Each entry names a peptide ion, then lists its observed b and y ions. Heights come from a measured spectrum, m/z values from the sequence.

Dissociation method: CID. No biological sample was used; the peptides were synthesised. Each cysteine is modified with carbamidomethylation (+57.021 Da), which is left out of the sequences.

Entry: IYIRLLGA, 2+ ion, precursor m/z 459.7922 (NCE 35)
147.08 120 y2
260.16 30 y3
277.15 370 b2
321.72 10 y6^2
330.22 10 b5^2
373.24 190 y4
386.76 140 b6^2
390.24 40 b3
403.25 50 y7^2
415.27 80 b7^2
529.35 150 y5
546.34 40 b4
642.43 999 y6
659.42 90 b5
772.51 460 b6
805.49 100 y7
829.53 20 b7

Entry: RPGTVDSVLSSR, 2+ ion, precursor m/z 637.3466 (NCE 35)
254.16 200 b2
262.15 30 y2
349.18 20 y3
357.18 10 b7^2
406.72 20 b8^2
412.23 10 b4
462.27 40 y4
463.26 30 b9^2
506.77 20 b10^2
510.77 10 y10^2
511.30 30 b5
550.29 30 b11^2
559.30 70 y11^2
561.34 30 y5
626.33 799 b6
648.37 999 y6
713.36 50 b7
763.39 70 y7
812.43 150 b8
862.46 40 y8
925.51 210 b9
963.51 30 y9
1012.54 70 b10
1020.53 380 y10
1099.57 120 b11
1117.58 400 y11

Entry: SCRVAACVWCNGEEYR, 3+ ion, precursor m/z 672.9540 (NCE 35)
234.12 17 y3^2
298.64 34 y4^2
327.15 17 y5^2
338.18 155 y2
384.17 52 y6^2
403.18 241 b7^2
404.17 52 b3
452.71 448 b8^2
464.18 224 y7^2
467.22 172 y3
503.24 138 b4
545.75 999 b9^2
557.22 758 y8^2
574.28 224 b5
596.27 172 y4
606.76 293 y9^2
625.77 879 b10^2
645.31 655 b6
653.29 655 y5
682.79 121 b11^2
686.77 103 y10^2
711.30 138 b12^2
722.29 121 y11^2
757.81 86 y12^2
767.33 775 y6
775.82 138 b13^2
805.34 293 b7
807.35 103 y13^2
840.34 379 b14^2
885.40 155 y14^2
904.41 723 b8
921.87 344 b15^2
927.36 844 y7
965.41 34 y15^2
1090.49 172 b9
1113.44 396 y8
1212.51 69 y9